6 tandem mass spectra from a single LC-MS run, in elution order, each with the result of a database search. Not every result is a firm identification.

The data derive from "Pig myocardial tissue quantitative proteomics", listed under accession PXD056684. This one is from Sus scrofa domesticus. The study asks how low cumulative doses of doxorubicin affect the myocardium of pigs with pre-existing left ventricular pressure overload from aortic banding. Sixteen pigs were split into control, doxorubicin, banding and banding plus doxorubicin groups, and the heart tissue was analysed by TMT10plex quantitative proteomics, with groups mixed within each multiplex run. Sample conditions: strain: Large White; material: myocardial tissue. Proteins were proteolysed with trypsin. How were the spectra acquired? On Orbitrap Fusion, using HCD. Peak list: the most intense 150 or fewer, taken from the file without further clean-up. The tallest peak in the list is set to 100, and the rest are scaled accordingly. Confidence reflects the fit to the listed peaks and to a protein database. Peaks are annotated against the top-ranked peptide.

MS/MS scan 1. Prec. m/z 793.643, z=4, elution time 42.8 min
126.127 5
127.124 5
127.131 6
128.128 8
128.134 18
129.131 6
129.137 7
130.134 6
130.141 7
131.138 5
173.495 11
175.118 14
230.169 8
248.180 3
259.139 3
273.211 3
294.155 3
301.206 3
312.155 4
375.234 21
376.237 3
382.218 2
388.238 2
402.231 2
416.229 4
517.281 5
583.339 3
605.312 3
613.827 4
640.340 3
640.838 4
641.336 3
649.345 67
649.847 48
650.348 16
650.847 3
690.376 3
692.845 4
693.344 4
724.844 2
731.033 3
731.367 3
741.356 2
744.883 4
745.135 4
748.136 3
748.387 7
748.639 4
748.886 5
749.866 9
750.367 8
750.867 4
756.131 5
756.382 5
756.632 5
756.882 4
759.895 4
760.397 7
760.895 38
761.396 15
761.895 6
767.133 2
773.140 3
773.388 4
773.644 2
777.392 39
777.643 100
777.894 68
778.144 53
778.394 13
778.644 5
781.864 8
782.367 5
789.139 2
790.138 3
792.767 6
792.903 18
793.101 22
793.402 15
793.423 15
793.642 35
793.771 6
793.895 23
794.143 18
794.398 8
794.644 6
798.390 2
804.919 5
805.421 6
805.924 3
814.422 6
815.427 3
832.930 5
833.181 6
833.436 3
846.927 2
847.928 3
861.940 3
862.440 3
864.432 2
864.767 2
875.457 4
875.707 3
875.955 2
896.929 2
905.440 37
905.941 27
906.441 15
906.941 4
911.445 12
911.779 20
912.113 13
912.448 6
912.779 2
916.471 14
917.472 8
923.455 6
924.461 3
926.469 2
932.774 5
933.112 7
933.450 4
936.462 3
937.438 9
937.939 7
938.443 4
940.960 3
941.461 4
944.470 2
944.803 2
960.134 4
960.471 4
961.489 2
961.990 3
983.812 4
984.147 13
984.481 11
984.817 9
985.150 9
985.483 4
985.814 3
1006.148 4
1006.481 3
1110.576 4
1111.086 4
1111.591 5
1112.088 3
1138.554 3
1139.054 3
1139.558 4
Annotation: nothing assigned
Peptide: no peptide assigned

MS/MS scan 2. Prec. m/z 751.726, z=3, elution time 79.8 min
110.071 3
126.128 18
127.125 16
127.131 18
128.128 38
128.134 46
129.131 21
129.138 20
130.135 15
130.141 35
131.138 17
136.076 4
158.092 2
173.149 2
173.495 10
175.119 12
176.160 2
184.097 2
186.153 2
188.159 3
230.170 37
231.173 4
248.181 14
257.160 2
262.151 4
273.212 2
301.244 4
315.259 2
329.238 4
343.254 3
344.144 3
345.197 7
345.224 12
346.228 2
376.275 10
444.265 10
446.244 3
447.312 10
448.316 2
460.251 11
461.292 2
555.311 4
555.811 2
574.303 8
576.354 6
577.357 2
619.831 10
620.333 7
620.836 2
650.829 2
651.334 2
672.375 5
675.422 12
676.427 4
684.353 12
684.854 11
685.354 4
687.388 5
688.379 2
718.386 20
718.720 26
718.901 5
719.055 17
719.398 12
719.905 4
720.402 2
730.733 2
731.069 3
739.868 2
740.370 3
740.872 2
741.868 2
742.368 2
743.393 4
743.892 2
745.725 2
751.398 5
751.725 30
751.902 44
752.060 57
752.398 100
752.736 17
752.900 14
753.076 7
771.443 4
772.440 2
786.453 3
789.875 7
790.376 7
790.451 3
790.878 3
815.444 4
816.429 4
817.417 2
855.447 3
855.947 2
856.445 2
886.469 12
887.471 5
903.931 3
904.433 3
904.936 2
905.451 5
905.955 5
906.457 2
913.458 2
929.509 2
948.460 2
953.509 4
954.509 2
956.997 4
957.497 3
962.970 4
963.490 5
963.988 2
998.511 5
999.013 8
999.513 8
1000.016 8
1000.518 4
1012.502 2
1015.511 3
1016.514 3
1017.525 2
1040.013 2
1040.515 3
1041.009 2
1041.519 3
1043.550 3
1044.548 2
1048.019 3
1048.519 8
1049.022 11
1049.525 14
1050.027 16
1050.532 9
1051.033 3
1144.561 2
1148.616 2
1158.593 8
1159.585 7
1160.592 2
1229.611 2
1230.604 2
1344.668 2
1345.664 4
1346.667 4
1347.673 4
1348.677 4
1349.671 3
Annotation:
376.275  y(1) +K[+229.1629]
447.312  y(2) +A
576.354  y(3) +E
675.422  y(4) +V
790.451  y(5) +D
953.509  y(6) +Y
555.311  y(7)++ +R
619.831  y(8)++ +E
684.353  y(9)++ +E
741.868  y(10)++ +D
905.451  y(12)++ +K[+100.0160]V
962.970  y(13)++ +D
329.238  b(1) +[+229.1629]-V
444.265  b(2) +D
672.375  b(3) +K[+100.0160]
771.443  b(4) +V
886.469  b(5) +D
1015.511  b(6) +E
1144.561  b(7) +E
650.829  b(8)++ +R
789.875  b(10)++ +YD
903.931  b(12)++ +VE
301.244  a(1)
745.725  prec-H2O+++
751.725  prec+++
344.144  int VDE
136.076  imm. Y
230.170  whole tag
126.128  tag reporter
127.125  tag reporter
127.131  tag reporter
128.128  tag reporter
128.134  tag reporter
129.131  tag reporter
129.138  tag reporter
130.135  tag reporter
130.141  tag reporter
131.138  tag reporter
231.173  whole tag iso1
448.316  y(2) iso1
555.811  y(7)++ iso1
577.357  y(3) iso1
620.333  y(8)++ iso1
620.836  y(8)++ iso2
651.334  b(8)++ iso1
676.427  y(4) iso1
684.854  y(9)++ iso1
685.354  y(9)++ iso2
742.368  y(10)++ iso1
752.060  prec+++ iso1
752.398  prec+++ iso2
752.736  prec+++ iso3
772.440  b(4) iso1
790.376  b(10)++ iso1
790.878  b(10)++ iso2
887.471  b(5) iso1
904.433  b(12)++ iso1
904.936  b(12)++ iso2
905.955  y(12)++ iso1
906.457  y(12)++ iso2
954.509  y(6) iso1
1016.514  b(6) iso1
1017.525  b(6) iso2
Peptide: [+229.1629]-VDK[+100.0160]VDEERYDVEAK[+229.1629]
Conf.: high, 90%
Mods: a TMT 6/10/11-plex tag on the N-terminus, succinylation on K3 and a TMT 6/10/11-plex tag on K14
Chemical formula: C92[13C]8H159N21[15N]2O35
Explained intensity: 59%
Source protein: Troponin I, cardiac muscle (TNNI3, A0A8D1N9E9)

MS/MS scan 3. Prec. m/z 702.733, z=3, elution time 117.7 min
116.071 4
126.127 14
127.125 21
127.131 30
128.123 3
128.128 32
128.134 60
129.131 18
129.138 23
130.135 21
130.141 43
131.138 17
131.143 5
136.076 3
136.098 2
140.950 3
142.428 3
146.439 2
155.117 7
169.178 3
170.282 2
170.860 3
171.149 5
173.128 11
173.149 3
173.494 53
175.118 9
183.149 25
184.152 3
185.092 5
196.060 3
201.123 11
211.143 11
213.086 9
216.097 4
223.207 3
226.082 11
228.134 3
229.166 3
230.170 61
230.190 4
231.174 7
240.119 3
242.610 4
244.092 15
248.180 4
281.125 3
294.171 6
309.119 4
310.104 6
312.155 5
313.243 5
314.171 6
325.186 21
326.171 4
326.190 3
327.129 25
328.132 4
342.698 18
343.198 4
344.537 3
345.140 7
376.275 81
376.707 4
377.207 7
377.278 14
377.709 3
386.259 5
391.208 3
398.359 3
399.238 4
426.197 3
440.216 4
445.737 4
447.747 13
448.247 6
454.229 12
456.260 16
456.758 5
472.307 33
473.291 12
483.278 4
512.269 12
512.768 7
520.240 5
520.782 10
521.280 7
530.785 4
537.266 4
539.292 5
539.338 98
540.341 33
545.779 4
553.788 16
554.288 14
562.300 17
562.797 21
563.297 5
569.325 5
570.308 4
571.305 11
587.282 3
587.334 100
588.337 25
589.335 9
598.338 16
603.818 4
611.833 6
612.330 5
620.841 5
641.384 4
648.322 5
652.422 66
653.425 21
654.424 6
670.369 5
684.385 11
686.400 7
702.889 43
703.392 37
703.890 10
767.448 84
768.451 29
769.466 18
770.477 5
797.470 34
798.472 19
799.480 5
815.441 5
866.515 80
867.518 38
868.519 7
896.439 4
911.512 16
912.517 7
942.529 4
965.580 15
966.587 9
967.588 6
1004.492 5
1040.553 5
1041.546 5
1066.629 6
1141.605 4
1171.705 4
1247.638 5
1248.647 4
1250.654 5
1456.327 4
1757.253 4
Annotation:
376.275  y(1) +K[+229.1629]
539.338  y(2) +Y
652.422  y(3) +L
767.448  y(4) +D
866.515  y(5) +V
965.580  y(6) +V
1066.629  y(7) +T
598.338  y(8)++ +E
472.307  b(2) +NK[+229.1629]
587.334  b(3) +D
294.171  b(3)++
684.385  b(4) +P
342.698  b(4)++
797.470  b(5) +L
399.238  b(5)++
911.512  b(6) +N
456.260  b(6)++
1040.553  b(7) +E
520.782  b(7)++
1141.605  b(8) +T
571.305  b(8)++
620.841  b(9)++ +V
670.369  b(10)++ +V
569.325  b(3)-H2O
570.308  b(3)-NH3
447.747  b(6)-NH3++
512.269  b(7)-NH3++
562.300  b(8)-H2O++
562.797  b(8)-NH3++
611.833  b(9)-H2O++
173.128  int TV-CO
183.149  int PL-CO
185.092  int DP-CO
201.123  int TV
211.143  int PL
213.086  int DP
216.097  int NE-CO
226.082  int NE-H2O
228.134  int LN
244.092  int NE
314.171  int VVD
325.186  int PLN
326.171  int DPL
327.129  int NET-H2O
345.140  int NET
440.216  int DPLN
454.229  int PLNE
473.291  int K[+229.1629]D
136.076  imm. Y
230.170  whole tag
126.127  tag reporter
127.125  tag reporter
127.131  tag reporter
128.123  tag reporter
128.128  tag reporter
128.134  tag reporter
129.131  tag reporter
129.138  tag reporter
130.135  tag reporter
130.141  tag reporter
131.138  tag reporter
131.143  tag reporter
184.152  int PL-CO iso1
231.174  whole tag iso1
326.190  int PLN iso1
328.132  int NET-H2O iso1
343.198  b(4)++ iso1
377.278  y(1) iso1
448.247  b(6)-NH3++ iso1
456.758  b(6)++ iso1
512.768  b(7)-NH3++ iso1
521.280  b(7)++ iso1
540.341  y(2) iso1
563.297  b(8)-NH3++ iso1
588.337  b(3) iso1
589.335  b(3) iso2
612.330  b(9)-H2O++ iso1
653.425  y(3) iso1
654.424  y(3) iso2
768.451  y(4) iso1
798.472  b(5) iso1
799.480  b(5) iso2
867.518  y(5) iso1
868.519  y(5) iso2
912.517  b(6) iso1
966.587  y(6) iso1
967.588  y(6) iso2
Peptide: NK[+229.1629]DPLNETVVDLYK[+229.1629]
Conf.: very high, 98%
Mods: a TMT 6/10/11-plex tag on K2 and a TMT 6/10/11-plex tag on K14
Chemical formula: C89[13C]8H158N20[15N]2O29
Explained intensity: 79%

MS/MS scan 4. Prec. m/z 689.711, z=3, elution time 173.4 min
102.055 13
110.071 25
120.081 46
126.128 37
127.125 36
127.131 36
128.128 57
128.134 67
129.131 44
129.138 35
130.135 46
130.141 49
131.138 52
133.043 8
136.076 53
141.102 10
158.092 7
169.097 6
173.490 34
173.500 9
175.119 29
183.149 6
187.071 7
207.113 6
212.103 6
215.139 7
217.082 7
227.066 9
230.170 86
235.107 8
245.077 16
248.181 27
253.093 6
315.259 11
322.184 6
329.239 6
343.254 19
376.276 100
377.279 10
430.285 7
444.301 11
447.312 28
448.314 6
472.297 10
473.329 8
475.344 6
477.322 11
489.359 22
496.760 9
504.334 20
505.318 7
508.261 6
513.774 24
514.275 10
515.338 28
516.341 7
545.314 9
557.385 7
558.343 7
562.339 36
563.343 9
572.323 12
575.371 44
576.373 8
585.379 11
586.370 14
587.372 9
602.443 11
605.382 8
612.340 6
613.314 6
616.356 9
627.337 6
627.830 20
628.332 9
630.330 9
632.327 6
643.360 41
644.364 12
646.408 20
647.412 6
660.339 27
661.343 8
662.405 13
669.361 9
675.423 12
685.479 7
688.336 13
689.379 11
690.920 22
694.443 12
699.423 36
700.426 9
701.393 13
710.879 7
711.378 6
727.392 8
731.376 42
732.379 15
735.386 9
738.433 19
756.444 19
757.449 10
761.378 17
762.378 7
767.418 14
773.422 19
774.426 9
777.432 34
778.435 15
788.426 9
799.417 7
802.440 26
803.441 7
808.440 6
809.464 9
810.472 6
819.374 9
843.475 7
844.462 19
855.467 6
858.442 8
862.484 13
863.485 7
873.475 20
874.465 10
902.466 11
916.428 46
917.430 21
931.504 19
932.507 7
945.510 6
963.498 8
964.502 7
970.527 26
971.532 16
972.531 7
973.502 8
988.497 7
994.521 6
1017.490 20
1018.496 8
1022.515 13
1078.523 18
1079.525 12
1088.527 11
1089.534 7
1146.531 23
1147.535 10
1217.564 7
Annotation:
376.276  y(1) +K[+229.1629]
505.318  y(2) +E
562.339  y(3) +G
675.423  y(4) +L
329.239  b(1) +[+229.1629]-V
572.323  b(3) +EN
643.360  b(4) +A
756.444  b(5) +I
843.475  b(6) +S
545.314  y(3)-NH3
738.433  b(5)-H2O
430.285  a(2)
689.379  prec+++
102.055  imm. E
120.081  imm. F
230.170  whole tag
126.128  tag reporter
127.125  tag reporter
127.131  tag reporter
128.128  tag reporter
128.134  tag reporter
129.131  tag reporter
129.138  tag reporter
130.135  tag reporter
130.141  tag reporter
131.138  tag reporter
377.279  y(1) iso1
563.343  y(3) iso1
644.364  b(4) iso1
757.449  b(5) iso1
Peptide: [+229.1629]-VENAISTANDFLGEK[+229.1629] via the M+1 peak
Conf.: very high, 99%
Mods: a TMT 6/10/11-plex tag on the N-terminus and a TMT 6/10/11-plex tag on K15
Chemical formula: C85[13C]8H150N20[15N]2O30
Explained intensity: 37%

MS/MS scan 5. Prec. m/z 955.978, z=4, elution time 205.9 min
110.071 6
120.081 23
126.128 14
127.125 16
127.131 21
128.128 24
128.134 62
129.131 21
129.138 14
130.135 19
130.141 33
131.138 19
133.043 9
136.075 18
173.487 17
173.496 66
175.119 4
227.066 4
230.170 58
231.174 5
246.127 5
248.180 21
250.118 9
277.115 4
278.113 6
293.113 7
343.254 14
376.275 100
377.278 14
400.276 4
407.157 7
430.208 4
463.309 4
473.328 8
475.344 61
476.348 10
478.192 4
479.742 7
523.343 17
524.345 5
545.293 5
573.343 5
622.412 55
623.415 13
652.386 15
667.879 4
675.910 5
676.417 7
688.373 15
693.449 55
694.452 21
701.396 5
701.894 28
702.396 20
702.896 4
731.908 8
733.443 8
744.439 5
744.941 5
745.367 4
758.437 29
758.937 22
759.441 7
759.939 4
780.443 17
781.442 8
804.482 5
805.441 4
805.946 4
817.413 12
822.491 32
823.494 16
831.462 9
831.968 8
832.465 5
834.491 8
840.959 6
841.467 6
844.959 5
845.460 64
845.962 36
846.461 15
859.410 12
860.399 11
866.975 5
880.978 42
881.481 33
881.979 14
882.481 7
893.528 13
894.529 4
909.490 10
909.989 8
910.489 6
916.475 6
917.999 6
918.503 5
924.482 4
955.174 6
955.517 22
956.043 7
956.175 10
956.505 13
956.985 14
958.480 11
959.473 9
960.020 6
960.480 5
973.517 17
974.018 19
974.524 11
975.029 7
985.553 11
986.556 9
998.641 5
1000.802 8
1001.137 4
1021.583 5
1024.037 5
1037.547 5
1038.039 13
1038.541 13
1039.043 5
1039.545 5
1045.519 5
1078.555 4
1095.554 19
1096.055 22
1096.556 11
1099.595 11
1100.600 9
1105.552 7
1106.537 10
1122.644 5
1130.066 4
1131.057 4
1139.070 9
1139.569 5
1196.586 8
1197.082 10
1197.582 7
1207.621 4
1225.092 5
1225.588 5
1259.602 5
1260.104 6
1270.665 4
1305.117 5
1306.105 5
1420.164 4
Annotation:
376.275  y(1) +K[+229.1629]
475.344  y(2) +V
622.412  y(3) +F
693.449  y(4) +A
822.491  y(5) +E
985.553  y(6) +Y
1099.595  y(7) +N
343.254  b(1) +[+229.1629]-L
573.343  b(3) +TE
688.373  b(4) +D
817.413  b(5) +E
916.475  b(6) +V
1045.519  b(7) +E
701.894  b(8)++ +K[+229.1629]
758.437  b(9)++ +L
960.020  b(13)++
1196.586  b(17)++
1225.092  b(18)++ +G
1305.117  b(19)++ +C[+57.0215]
676.417  y(4)-NH3
804.482  y(5)-H2O
1131.057  b(16)-NH3++
250.118  int NY-CO
278.113  int NY
293.113  int YE
407.157  int NYE
478.192  int NYEA
120.081  imm. F
133.043  imm. C(cam)
136.075  imm. Y
230.170  whole tag
126.128  tag reporter
127.125  tag reporter
127.131  tag reporter
128.128  tag reporter
128.134  tag reporter
129.131  tag reporter
129.138  tag reporter
130.135  tag reporter
130.141  tag reporter
131.138  tag reporter
231.174  whole tag iso1
377.278  y(1) iso1
476.348  y(2) iso1
623.415  y(3) iso1
694.452  y(4) iso1
702.396  b(8)++ iso1
702.896  b(8)++ iso2
758.937  b(9)++ iso1
759.441  b(9)++ iso2
759.939  b(9)++ iso3
823.494  y(5) iso1
986.556  y(6) iso1
1100.600  y(7) iso1
1197.082  b(17)++ iso1
1197.582  b(17)++ iso2
1225.588  b(18)++ iso1
Peptide: [+229.1629]-LTEDEVEK[+229.1629]LM[+15.9949]AGQEDS[+27.9949]NGC[+57.0215]INYEAFVK[+229.1629]
Conf.: moderate, 80%

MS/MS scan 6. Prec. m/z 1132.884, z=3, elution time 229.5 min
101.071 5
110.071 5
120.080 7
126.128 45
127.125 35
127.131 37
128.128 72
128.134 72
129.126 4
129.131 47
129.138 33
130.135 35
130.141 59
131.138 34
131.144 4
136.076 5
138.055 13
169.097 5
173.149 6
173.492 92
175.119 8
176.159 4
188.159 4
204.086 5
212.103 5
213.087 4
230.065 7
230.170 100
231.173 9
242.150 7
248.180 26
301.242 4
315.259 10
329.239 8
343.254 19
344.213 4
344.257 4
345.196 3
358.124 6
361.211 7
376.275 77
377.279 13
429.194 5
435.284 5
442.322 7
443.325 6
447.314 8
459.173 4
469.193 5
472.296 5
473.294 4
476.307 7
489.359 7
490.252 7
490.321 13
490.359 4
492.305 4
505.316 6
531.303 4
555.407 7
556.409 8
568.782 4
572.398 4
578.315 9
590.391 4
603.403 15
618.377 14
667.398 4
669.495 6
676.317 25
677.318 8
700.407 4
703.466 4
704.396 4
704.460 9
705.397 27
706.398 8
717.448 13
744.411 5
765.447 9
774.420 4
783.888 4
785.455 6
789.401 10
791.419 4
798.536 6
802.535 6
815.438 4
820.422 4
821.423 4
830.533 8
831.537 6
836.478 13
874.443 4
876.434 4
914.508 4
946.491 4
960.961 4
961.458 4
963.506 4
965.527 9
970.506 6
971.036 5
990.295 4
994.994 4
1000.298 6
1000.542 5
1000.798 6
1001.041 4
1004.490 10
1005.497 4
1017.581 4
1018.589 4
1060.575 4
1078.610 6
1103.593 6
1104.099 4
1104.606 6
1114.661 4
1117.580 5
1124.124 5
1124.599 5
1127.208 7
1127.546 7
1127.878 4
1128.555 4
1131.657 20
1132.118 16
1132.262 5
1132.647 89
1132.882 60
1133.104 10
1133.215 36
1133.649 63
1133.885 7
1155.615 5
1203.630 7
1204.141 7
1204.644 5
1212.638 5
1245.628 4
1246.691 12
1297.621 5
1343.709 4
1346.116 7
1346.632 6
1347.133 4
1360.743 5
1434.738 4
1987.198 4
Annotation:
376.275  y(1) +K[+229.1629]
505.316  y(2) +E
705.397  y(4) +AE
820.422  y(5) +N[+0.9840]
568.782  y(7)++ +C[+57.0215]R
960.961  y(14)++
361.211  b(1) +[+229.1629]-M
490.252  b(2) +E
676.317  b(4) +AD
789.401  b(5) +L
876.434  b(6) +S
1004.490  b(7) +Q
1117.580  b(8) +L
1245.628  b(9) +Q
1346.116  b(21)++
429.194  int EADL
101.071  imm. Q
230.170  whole tag
126.128  tag reporter
127.125  tag reporter
127.131  tag reporter
128.128  tag reporter
128.134  tag reporter
129.126  tag reporter
129.131  tag reporter
129.138  tag reporter
130.135  tag reporter
130.141  tag reporter
131.138  tag reporter
131.144  tag reporter
231.173  whole tag iso1
377.279  y(1) iso1
677.318  b(4) iso1
706.398  y(4) iso1
821.423  y(5) iso1
961.458  y(14)++ iso1
1005.497  b(7) iso1
Peptide: [+229.1629]-MEADLSQLQTEVEEAVQEC[+57.0215]RN[+0.9840]AEEK[+229.1629] via the M+1 peak
Conf.: high, 90%
Mods: a TMT 6/10/11-plex tag on the N-terminus, carbamidomethylation on C19, deamidation on N21 and a TMT 6/10/11-plex tag on K25
Chemical formula: C134[13C]8H233N35[15N]2O54S2
Explained intensity: 45%